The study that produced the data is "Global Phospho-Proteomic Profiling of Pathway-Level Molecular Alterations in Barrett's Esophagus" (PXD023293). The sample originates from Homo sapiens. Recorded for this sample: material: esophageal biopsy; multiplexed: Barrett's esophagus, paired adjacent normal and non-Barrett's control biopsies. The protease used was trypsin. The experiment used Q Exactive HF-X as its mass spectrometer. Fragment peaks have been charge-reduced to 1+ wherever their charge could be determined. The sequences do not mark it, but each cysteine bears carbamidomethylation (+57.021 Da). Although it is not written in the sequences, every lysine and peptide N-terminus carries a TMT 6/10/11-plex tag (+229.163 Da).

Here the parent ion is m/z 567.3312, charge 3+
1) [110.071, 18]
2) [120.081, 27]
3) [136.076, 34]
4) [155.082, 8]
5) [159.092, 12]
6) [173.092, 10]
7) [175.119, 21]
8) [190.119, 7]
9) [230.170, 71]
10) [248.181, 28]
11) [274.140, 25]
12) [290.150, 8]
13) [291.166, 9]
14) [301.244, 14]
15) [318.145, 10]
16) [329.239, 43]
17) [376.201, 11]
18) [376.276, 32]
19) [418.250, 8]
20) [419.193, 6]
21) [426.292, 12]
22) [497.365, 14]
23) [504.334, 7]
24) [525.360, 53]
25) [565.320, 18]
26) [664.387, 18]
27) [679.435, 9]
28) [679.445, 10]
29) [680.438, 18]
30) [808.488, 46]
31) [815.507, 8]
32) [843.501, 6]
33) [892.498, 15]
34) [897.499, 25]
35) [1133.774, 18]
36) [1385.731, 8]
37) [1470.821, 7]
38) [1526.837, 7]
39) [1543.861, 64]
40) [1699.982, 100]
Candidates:
1. STFVLDEFKR - 99%
Modifications: only the fixed ones; Elemental formula: C73[13C]8H128N16[15N]2O21; Mass error: +0.4 ppm; Matched intensity: 39%; Bonds covered: 6 of 9; Organism: Homo sapiens; Observed mass: 1698.972 Da
Peak labels: precursor (1699.98) | tag ion (230.17) | y(4) (808.49) | imm. F (120.08) | y(1) (175.12) | b(3) (565.32) | b(4) (664.39) | b(6) (892.50) | y(3) (679.45) | b(2) (418.25)